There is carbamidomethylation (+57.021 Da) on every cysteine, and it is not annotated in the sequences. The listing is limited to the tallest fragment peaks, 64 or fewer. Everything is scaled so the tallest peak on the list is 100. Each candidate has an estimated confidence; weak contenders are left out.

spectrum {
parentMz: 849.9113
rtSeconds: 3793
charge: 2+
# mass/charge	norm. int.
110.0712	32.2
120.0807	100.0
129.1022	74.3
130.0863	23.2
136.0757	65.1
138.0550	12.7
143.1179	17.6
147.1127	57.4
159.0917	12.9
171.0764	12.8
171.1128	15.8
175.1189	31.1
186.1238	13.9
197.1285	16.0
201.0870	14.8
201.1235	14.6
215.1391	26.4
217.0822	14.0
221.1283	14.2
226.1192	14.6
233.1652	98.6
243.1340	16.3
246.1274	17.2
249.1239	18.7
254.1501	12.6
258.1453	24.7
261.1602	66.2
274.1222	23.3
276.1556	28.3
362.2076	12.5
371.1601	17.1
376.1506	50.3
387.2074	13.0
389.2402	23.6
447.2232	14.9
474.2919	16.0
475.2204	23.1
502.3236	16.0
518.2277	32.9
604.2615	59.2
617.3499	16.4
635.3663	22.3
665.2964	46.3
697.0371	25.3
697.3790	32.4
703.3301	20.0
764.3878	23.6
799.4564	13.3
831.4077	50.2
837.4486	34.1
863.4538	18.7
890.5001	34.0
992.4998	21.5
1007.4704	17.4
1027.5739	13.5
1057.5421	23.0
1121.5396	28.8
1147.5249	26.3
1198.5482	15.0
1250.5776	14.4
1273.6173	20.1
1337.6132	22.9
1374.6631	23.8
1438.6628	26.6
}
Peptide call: IFTSEEEVM[+15.9949]DIIEK
P(correct): 0.99
Mods: oxidation on M9; Formula: C74H119N15O28S; Monoisotopic mass: 1697.8070 Da; Mass error: +0.6 ppm; Backbone bonds with an ion: 12 of 13; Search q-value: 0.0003; Observed mass: 1697.808 Da
Fragment annotation:
- 147.1127: y1
- 276.1556: y2
- 389.2402: y3
- 502.3236: y4
- 617.3499: y5
- 764.3878: y6
- 863.4538: y7
- 992.4998: y8
- 1121.5396: y9
- 1250.5776: y10
- 1337.6132: y11
- 1438.6628: y12
- 261.1602: b2
- 362.2076: b3
- 129.1022: y1-18
- 130.0863: y1-17
- 258.1453: y2-18
- 799.4564: y7-64
- 1057.5421: y9-64
- 1273.6173: y11-64
- 1374.6631: y12-64
- 233.1652: a2
- 376.1506: int EVM[+15.9949]
- 475.2204: int VM[+15.9949]DI
- 120.0807: imm F

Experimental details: The peptides result from digestion with trypsin. Instrument: Orbitrap Exploris 480; fragmentation: HCD.